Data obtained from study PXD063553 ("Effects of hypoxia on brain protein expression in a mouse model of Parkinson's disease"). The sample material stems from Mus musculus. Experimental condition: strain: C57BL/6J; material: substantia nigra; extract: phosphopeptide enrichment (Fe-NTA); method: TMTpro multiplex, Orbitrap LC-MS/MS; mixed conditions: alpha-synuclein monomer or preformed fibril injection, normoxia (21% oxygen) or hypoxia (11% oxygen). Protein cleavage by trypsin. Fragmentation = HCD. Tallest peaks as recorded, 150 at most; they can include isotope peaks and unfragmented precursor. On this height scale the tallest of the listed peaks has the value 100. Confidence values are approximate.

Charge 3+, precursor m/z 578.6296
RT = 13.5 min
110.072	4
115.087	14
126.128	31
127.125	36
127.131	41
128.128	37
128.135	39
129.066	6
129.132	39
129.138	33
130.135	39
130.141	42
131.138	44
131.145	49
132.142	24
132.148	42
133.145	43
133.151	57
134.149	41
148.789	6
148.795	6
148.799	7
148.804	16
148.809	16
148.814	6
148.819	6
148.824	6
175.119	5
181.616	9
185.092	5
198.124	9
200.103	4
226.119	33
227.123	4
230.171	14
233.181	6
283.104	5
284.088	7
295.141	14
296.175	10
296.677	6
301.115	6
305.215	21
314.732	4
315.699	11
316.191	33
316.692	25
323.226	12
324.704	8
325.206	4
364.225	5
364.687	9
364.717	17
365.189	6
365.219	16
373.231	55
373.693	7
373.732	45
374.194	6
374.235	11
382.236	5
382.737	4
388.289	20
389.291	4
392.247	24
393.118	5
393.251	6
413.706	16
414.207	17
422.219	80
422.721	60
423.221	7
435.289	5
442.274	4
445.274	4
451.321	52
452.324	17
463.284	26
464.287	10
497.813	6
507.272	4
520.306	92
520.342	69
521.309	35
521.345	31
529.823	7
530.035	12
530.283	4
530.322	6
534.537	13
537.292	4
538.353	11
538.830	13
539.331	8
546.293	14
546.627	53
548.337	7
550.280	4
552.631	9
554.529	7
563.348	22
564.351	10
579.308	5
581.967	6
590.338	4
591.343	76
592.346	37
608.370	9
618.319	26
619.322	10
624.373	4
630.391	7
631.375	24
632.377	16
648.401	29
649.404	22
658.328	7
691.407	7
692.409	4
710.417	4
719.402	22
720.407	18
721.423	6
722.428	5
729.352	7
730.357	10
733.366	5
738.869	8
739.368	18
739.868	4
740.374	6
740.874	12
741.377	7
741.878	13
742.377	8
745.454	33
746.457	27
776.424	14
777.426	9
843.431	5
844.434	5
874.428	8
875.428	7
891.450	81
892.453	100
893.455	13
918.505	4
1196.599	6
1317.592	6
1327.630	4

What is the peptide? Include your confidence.
(tmtpro)-SAGAQGDPQS(ph)K(tmtpro) [99%]

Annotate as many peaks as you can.
- 126.128: reporter
- 127.125: reporter
- 127.131: reporter
- 128.128: reporter
- 128.135: reporter
- 129.066: internal-AG
- 129.132: reporter
- 129.138: reporter
- 130.135: reporter
- 130.141: reporter
- 131.138: reporter
- 131.145: reporter
- 132.142: reporter
- 132.148: reporter
- 133.145: reporter
- 133.151: reporter
- 134.149: reporter
- 198.124: internal-PQ-CO
- 200.103: internal-AQ
- 226.119: internal-PQ
- 227.123: internal-PQ isotope
- 301.115: internal-QGD
- 305.215: tag ion
- 324.704: y3-H3PO4²⁺
- 325.206: y3-H3PO4²⁺ isotope
- 364.687: y3-H2O²⁺
- 365.189: y3-H2O²⁺ isotope
- 373.231: y4-H3PO4²⁺
- 373.693: y3²⁺
- 373.732: y4-H3PO4²⁺ isotope
- 374.194: y3²⁺ isotope
- 374.235: y4-H3PO4²⁺ 2nd isotope
- 392.247: b1
- 393.118: internal-PQS(ph)
- 393.251: b1 isotope
- 413.706: y4-NH3²⁺
- 414.207: y4-NH3²⁺ isotope
- 422.219: y4²⁺
- 422.721: y4²⁺ isotope
- 423.221: y4²⁺ 2nd isotope
- 435.289: a2
- 445.274: b2-H2O
- 451.321: y1
- 452.324: y1 isotope
- 463.284: b2
- 464.287: b2 isotope
- 520.306: b3
- 520.342: y2-H3PO4
- 521.309: b3 isotope
- 521.345: y2-H3PO4 isotope
- 563.348: a4
- 564.351: a4 isotope
- 591.343: b4
- 592.346: b4 isotope
- 618.319: y2
- 619.322: y2 isotope
- 648.401: y3-H3PO4
- 649.404: y3-H3PO4 isotope
- 691.407: a5
- 692.409: a5 isotope
- 719.402: b5
- 720.407: b5 isotope
- 729.352: y3-NH3
- 745.454: y4-H3PO4
- 746.457: y4-H3PO4 isotope
- 776.424: b6
- 777.426: b6 isotope
- 843.431: y4
- 844.434: y4 isotope
- 874.428: b7-NH3
- 875.428: b7-NH3 isotope
- 891.450: b7